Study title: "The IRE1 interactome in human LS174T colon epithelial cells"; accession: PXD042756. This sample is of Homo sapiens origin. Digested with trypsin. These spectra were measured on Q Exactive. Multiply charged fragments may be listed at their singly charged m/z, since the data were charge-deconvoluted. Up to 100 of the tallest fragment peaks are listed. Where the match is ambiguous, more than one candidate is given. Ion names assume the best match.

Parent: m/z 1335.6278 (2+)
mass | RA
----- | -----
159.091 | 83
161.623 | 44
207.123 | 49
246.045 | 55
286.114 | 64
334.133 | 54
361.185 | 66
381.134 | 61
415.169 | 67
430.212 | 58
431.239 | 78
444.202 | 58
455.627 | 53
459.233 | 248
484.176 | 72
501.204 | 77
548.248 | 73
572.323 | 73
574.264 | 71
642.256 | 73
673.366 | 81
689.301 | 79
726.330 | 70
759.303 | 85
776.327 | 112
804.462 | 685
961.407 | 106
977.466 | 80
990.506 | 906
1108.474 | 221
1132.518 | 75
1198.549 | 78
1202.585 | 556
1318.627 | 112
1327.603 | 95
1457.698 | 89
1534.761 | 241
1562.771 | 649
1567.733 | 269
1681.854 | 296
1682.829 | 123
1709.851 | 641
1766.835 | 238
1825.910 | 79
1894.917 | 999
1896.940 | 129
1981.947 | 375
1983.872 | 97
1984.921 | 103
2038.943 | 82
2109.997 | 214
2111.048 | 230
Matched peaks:
* 689.301 = y7+
* 776.327 = y8+
* 961.407 = y10+
* 1108.474 = y11+
* 1983.872 = y18+
* 574.264 = b6+
* 990.506 = b9+
* 1202.585 = b11+
* 1562.771 = b14+
* 1709.851 = b15+
* 1766.835 = b16+
* 1894.917 = b17+
* 1981.947 = b18+
* 2038.943 = b19+
* 2109.997 = b20+
* 759.303 = y8-NH3+
* 1132.518 = b22-NH3++
* 1534.761 = a14+
* 286.114 = internal GNN
* 361.185 = internal NFV
* 415.169 = internal NNW
* 159.091 = W immonium
Peptide matches:
1) SGPFGQIFRPDNFVFGQSGAGNNWA (strong)
Monoisotopic mass: 2669.2411 Da
Mass error: -0.0 ppm
Intensity explained: 62%
Cleavages seen: 11 of 24
Neutral mass: 2669.241 Da
Specificity: one end was not made by the enzyme